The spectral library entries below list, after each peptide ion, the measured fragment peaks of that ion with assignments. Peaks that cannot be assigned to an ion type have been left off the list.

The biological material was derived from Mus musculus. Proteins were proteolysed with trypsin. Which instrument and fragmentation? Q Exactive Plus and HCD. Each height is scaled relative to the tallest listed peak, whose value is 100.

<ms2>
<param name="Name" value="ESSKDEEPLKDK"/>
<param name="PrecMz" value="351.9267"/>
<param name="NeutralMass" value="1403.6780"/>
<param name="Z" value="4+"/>
<mzs>102.056 129.103 130.087 147.113 199.071 207.604 216.135 217.083 244.129 245.077 262.140 291.685 300.690 356.208 372.227 390.236 454.267 487.245 503.320 529.228 600.372 658.269</mzs>
<intensities>31 100 13 16 9 9 12 13 9 13 26 8 29 13 7 21 8 7 14 13 31 7</intensities>
<ann>"a1" "y1-H2O" "y1-NH3" "y1" "b2-H2O" "b4-H2O 2+" "int. SK" "b2" "y2-H2O" "int. DE" "y2" "y5-H2O 2+" "y5 2+" "y6-H2O 2+" "y3-H2O" "y3" "int. PLKD" "y8 2+" "y4" "b5-H2O" "y5" "b6-H2O"</ann>
</ms2>
Assignment confidence: 99%

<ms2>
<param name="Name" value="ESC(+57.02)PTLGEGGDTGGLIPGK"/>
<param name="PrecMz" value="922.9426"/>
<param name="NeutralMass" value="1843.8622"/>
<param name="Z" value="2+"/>
<mzs>129.102 130.086 133.043 147.113 171.113 204.134 228.134 301.186 359.101 377.113 414.272 557.202 670.284 727.312 742.445 971.505 1100.547 1157.577 1270.658 1468.761</mzs>
<intensities>12 3 12 12 7 17 10 100 21 4 10 4 3 7 4 12 4 29 4 12</intensities>
<ann>"y1-H2O" "y1-NH3" "imm C(cam)" "y1" "int. LG" "y2" "int. GGL" "y3" "b3-H2O" "b3" "y4" "b5-H2O" "b6-H2O" "b7-H2O" "y8" "y11" "y12" "y13" "y14" "y16"</ann>
</ms2>
Assignment confidence: 99%

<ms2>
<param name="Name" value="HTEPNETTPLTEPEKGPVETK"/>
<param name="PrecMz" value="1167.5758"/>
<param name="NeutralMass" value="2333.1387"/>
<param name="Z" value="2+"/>
<mzs>239.113 350.145 368.155 573.323 630.344 708.294 758.438 791.332 892.379 910.385 984.000 984.526 1039.519 1099.050 1113.578 1158.566 1214.625 1332.602 1333.596 1350.607 1424.757 1525.816 1576.705 1626.848 1704.814 1949.974 1967.001</mzs>
<intensities>42 12 41 17 50 17 24 11 28 30 14 100 13 11 10 59 15 11 15 42 79 22 17 23 17 11 61</intensities>
<ann>"b2" "b3-H2O" "b3" "y5" "y6" "b6" "y7" "b7-H2O" "b8-H2O" "b8" "y18 2+" "y9" "y19-H2O 2+" "y20 2+" "y10" "prec-H2O 2+" "y11" "b12-H2O" "b12-NH3" "b12" "y13" "y14" "b14" "y15" "b15" "y18-NH3" "y18"</ann>
</ms2>
Assignment confidence: 99%

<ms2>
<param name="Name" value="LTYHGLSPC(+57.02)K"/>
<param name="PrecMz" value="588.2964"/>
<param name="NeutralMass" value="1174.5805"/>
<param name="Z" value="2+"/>
<mzs>84.081 86.097 110.071 129.102 130.086 136.075 147.112 187.144 215.138 301.128 307.142 399.699 404.195 481.232 491.226 531.754 661.332 772.396 798.390 961.452</mzs>
<intensities>16 42 25 21 12 100 21 15 10 6 7 22 22 8 9 7 28 7 14 6</intensities>
<ann>"imm K-NH3" "imm L/I" "imm H" "y1-H2O" "y1-NH3" "imm Y" "y1" "a2" "b2" "int. YH" "y2" "y7 2+" "y3" "y8 2+" "y4" "y9 2+" "y6" "b7" "y7" "y8"</ann>
</ms2>
Assignment confidence: 99%